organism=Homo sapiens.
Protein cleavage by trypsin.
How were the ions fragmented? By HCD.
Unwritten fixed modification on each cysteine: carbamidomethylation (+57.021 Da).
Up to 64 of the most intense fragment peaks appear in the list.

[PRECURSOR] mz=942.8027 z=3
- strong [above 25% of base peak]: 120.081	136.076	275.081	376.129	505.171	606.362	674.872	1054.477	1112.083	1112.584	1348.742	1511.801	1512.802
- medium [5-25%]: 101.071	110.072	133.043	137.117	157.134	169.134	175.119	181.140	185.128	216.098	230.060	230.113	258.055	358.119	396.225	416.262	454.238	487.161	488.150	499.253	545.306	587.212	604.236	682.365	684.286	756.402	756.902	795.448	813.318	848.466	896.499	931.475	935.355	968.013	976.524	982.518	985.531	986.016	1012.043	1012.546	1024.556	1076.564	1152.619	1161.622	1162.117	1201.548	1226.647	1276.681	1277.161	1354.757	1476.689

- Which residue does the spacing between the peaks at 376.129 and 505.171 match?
  The spacing comes out at 129.042. That corresponds to glutamate (E), residue mass 129.043.

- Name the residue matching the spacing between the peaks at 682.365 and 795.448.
  The interval measures 113.083 and matches leucine or isoleucine (L/I), residue mass 113.084.

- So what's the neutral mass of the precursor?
  By the relation M = (m/z − 1.00728) × 3, M is 2825.386 Da.

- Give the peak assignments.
  y1 175.119
y3 416.262
y4 545.306
y5 682.365
y6 795.448
y7 896.499
y8 1024.556
y9 1152.619
y11 1348.742
y11^2 674.872
y12 1511.801
y12^2 756.402
y14^2 848.466
y16^2 976.524
y17^2 1012.043
y18^2 1076.564
y19^2 1112.083
y20^2 1161.622
b2 275.081
b3 376.129
b4 505.171
b5 604.236
y16-NH3^2 968.013
b2-NH3 258.055
b3-H2O 358.119
b4-H2O 487.161
b4-NH3 488.150
b5-NH3 587.212
a1 133.043
int. AL-CO 157.134
int. AL 185.128
int. NT 216.098
int. QT 230.113
Q immonium 101.071
H immonium 110.072
Y immonium 136.076
y12^2 isotope 756.902
y17^2 isotope 1012.546
y19^2 isotope 1112.584
y20^2 isotope 1162.117
y12 isotope 1512.802

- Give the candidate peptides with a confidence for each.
  CNTEVAEAQQALYPVQQTIHELQR - 99%

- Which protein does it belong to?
  E3 ubiquitin-protein ligase SHPRH (SHPRH, Q149N8), residues 1110 to 1133.